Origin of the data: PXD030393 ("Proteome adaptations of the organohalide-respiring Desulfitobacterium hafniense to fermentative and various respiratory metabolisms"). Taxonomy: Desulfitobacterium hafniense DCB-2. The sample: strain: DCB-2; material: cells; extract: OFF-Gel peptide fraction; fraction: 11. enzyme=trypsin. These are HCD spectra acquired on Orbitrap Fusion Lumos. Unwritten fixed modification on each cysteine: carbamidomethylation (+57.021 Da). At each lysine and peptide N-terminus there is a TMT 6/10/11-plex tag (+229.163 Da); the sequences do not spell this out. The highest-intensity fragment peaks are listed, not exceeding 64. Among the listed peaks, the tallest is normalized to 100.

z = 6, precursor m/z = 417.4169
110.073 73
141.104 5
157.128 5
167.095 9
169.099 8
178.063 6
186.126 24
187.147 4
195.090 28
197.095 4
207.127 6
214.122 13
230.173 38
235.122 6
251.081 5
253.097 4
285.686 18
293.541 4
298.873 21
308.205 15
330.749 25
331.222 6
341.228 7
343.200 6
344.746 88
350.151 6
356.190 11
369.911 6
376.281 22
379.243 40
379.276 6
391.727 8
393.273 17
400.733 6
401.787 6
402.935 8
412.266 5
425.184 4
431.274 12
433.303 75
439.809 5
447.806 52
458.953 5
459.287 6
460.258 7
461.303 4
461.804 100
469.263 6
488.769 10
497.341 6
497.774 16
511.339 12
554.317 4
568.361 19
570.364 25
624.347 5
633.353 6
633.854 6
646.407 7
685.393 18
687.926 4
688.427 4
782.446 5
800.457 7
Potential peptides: unidentified
Observed mass: 2498.458 Da